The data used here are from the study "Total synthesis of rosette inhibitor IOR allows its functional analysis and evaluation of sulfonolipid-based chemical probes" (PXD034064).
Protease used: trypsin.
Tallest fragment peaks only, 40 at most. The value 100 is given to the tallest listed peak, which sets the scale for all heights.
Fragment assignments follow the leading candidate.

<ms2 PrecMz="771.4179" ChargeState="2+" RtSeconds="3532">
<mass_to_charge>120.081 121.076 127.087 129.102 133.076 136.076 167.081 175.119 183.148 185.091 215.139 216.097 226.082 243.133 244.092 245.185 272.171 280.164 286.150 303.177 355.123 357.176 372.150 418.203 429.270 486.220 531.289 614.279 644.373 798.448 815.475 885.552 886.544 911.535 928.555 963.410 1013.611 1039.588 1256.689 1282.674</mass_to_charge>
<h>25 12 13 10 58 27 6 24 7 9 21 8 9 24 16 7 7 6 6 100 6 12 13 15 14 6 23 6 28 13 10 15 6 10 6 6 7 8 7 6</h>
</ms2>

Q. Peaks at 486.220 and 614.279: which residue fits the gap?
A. A difference of 128.059 is observed; it matches glutamine (Q), residue mass 128.059.

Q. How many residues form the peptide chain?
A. It has 12 residues.

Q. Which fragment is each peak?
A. {"y2": 303.18, "y5": 644.37, "y1": 175.12, "b2": 243.13, "y4": 531.29, "a2": 215.14, "internal EN": 244.09, "y3": 418.20, "y6-NH3": 798.45, "internal NEQ": 372.15, "b3": 357.18, "y7-NH3": 911.54, "y6": 815.48, "internal EN-H2O": 226.08, "internal EN-CO": 216.10, "y8-NH3": 1039.59, "y2-NH3": 286.15, "b4": 486.22, "y7": 928.56, "b5": 614.28, "y10-NH3": 1282.67}

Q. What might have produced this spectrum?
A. IENEQLK[+43.0058]ILDQR (prob. 90%)